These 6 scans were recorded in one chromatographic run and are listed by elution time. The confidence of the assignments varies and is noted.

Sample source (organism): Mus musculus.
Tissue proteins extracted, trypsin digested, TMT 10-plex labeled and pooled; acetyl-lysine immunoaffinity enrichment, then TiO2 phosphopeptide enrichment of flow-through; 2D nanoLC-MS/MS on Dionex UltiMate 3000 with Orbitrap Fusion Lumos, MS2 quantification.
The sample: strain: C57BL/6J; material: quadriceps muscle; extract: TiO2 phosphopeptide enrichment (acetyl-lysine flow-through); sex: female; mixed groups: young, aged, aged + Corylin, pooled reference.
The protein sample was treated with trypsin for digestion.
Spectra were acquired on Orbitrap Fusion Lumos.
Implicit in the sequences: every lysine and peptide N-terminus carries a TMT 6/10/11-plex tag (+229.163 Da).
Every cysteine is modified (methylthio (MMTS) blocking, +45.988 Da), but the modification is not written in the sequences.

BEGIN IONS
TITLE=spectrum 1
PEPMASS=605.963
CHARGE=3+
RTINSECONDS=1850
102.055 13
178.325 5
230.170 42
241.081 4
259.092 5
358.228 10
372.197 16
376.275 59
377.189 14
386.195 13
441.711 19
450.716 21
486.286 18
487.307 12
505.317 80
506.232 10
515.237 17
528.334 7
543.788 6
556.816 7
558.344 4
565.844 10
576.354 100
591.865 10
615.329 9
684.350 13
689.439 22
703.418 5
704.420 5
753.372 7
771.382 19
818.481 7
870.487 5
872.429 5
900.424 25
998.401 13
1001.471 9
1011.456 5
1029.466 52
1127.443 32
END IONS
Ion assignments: 576.354 y3+, 505.317 y2+, 376.275 y1+, 1029.466 b7-H3PO4+, 230.170 intact tag, 1127.443 b7+, 900.424 b6-H3PO4+, 689.439 y4+, 771.382 b5-H3PO4+, 486.286 b2+, 102.055 immonium E, 998.401 b6+, 684.350 b4-H3PO4+, 487.307 y2-H2O+, 358.228 b1+, 615.329 b3+, 818.481 y5+, 259.092 int(EQ(+0.98)), 558.344 y3-H2O+, 241.081 int(EQ(+0.98)-H2O)
Proposed peptide: QQES(+79.97)SEQ(+0.98)LAEK
Probability correct: 0.90
Molecular formula: C67[13C]8H125N16[15N]2O31P; Share of listed intensity explained: 73%

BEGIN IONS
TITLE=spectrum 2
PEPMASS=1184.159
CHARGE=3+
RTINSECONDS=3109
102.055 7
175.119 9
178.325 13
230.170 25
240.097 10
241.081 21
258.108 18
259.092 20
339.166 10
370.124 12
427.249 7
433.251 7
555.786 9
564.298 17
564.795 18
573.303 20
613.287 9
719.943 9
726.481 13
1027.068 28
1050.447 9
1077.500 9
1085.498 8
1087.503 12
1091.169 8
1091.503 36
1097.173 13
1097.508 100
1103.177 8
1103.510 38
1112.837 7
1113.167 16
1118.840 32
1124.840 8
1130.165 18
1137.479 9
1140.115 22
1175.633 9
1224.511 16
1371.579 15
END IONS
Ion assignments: 230.170 intact tag, 573.303 b9-H3PO4++, 1224.511 y12+, 1371.579 y13+, 613.287 b9-H2O++, 1050.447 y10+, 1137.479 y11+, 175.119 y1+, 427.249 b3-H3PO4+
Proposed peptide: AGS(+79.97)RRGSFDATGSGFSM(+15.99)T(+79.97)FSSSSYSSSGYGR with an M+1 precursor
Probability correct: 0.10
Close rivals: AGS(+79.97)RRGSFDATGSGFS(+79.97)M(+15.99)TFSSSSYSSSGYGR with an M+1 precursor, 0.10; AGS(+79.97)RRGSFDATGS(+79.97)GFSM(+15.99)TFSSSSYSSSGYGR with an M+1 precursor, 0.10; AGSRRGS(+79.97)FDATGSGFSM(+15.99)T(+79.97)FSSSSYSSSGYGR with an M+1 precursor, 0.05; something unlisted, 0.65
The site of the modification is ambiguous.

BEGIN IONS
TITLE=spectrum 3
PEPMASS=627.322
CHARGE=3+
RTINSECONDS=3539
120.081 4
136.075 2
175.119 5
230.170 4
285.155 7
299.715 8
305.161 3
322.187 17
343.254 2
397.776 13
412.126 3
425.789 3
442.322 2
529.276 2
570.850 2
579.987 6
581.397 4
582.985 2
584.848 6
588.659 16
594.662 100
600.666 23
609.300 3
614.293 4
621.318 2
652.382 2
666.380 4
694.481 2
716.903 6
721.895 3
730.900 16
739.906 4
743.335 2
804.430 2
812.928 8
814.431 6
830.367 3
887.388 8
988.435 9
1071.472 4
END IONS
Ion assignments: 322.187 y2+, 397.776 b5-H3PO4++, 299.715 b3++, 584.848 b9-H3PO4++, 175.119 y1+, 581.397 b3-NH3+, 666.380 b10-H3PO4++, 230.170 intact tag, 120.081 immonium F, 305.161 y2-NH3+, 343.254 b1+, 621.318 prec-NH3+++, 136.075 immonium Y, 442.322 b2+, 694.481 b4-NH3+
Proposed peptide: IVRLT(+79.97)TGSEYQFR with an M+1 precursor
Probability correct: 0.45
Close rivals: IVRLTTGS(+79.97)EYQFR with an M+1 precursor, 0.05; something unlisted, 0.50
The site of the modification is ambiguous.

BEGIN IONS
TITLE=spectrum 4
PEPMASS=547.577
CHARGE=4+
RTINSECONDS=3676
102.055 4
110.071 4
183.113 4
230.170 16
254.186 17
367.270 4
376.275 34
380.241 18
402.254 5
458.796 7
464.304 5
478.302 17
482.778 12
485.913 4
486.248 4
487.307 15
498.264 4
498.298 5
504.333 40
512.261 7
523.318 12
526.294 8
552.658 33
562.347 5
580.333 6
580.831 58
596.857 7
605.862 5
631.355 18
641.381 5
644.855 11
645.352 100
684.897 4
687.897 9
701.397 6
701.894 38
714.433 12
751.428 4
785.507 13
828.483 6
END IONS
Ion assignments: 376.275 y1+, 230.170 intact tag, 487.307 y2+, 644.855 b7++, 701.397 b8++, 580.333 b6++, 102.055 immonium E
Proposed peptide: SKQLEDELVSLQ(-17.03)K
Probability correct: 0.25
Close rivals: SKQ(-17.03)LEDELVSLQK, 0.05; something unlisted, 0.70
The site of the modification is ambiguous.

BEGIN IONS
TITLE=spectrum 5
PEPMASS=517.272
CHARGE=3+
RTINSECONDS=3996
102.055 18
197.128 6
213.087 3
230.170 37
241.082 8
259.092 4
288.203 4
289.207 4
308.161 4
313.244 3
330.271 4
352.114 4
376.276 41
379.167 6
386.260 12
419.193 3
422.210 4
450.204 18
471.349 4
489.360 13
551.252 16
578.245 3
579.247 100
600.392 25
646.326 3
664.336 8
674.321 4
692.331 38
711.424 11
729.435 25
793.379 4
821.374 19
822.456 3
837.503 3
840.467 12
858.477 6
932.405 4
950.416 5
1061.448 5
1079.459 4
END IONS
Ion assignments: no assignments
Proposed peptide: no reliable match

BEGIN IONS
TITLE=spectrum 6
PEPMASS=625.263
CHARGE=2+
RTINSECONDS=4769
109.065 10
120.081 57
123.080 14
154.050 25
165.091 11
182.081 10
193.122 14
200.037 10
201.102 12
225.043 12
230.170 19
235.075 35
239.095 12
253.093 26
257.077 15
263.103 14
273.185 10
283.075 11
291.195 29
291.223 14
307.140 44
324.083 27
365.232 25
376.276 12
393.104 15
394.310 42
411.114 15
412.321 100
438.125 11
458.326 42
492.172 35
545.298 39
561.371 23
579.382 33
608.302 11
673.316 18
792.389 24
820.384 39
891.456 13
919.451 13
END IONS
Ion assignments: 120.081 immonium F, 820.384 b4+, 792.389 a4+, 230.170 intact tag, 673.316 b3+, 919.451 b5+, 891.456 a5+, 182.081 y1+
Proposed peptide: LY(+79.97)SFVCY
Probability correct: 0.60
Close rivals: something unlisted, 0.40